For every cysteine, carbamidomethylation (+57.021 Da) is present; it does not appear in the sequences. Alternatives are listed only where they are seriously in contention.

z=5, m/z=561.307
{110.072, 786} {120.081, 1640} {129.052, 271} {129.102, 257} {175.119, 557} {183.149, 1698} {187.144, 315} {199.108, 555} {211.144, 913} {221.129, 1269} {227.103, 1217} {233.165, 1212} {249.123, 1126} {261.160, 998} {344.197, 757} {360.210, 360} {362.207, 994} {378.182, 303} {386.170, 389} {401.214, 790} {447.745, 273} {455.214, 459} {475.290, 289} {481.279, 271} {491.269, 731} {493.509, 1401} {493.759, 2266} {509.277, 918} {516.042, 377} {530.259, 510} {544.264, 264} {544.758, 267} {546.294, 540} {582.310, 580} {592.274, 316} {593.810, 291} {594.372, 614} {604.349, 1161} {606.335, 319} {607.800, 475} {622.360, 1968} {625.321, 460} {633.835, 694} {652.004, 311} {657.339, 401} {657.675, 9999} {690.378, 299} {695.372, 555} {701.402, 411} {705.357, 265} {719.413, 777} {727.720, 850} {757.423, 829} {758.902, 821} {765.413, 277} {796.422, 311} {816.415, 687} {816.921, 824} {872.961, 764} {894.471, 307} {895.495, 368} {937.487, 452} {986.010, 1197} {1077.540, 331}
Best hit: LFTFLPLPEIDHIMQLHVKEPER, confident
Modified residues: none; Molecular formula: C131H204N32O34S; Calculated mass: 2801.4938 Da; Bond coverage: 17 of 22; Protein match: Tyrosine--tRNA ligase, mitochondrial (YARS2, Q9Y2Z4); Location: 320-342; Neutral mass: 2801.499 Da; Order not fixed by the main ion series: L1-F2, M14-L16, V18-K19, P21-E22
Fragment assignments:
immonium H 110.072
immonium F 120.081
y1 175.119
internal LP-CO 183.149
internal PE-CO 199.108
internal LP 211.144
internal FT-CO 221.129
internal PE 227.103
a2 233.165
internal FT 249.123
b2 261.160
b3-H2O 344.197
b3 362.207
y3 401.214
y7 2+ 447.745
internal PEID 455.214
a4 481.279
b4-H2O 491.269
b4 509.277
y4 530.259
y14 3+ 582.310
internal PEIDH 592.274
b5-H2O 604.349
b5 622.360
y15 3+ 625.321
y10 2+ 633.835
y16 3+ 657.675
y11 2+ 690.378
y17 3+ 695.372
b6-H2O 701.402
internal PEIDHI 705.357
b6 719.413
y18 3+ 727.720
y6 757.423
y12 2+ 758.902
y19 3+ 765.413
y13 2+ 816.415
y13 2+ 13C 816.921
y14 2+ 872.961
y7 894.471
y15 2+ 937.487
y16 2+ 986.010

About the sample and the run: organism=Homo sapiens. Recorded for this sample: strain: Jurkat; extract: K-GG peptide immunoprecipitation; method: SILAC triple labelling (light/medium/heavy), basic reversed-phase fractionation; fraction: basic reversed-phase fraction 5. Proteins were digested with trypsin. MS2 fragmentation method: HCD.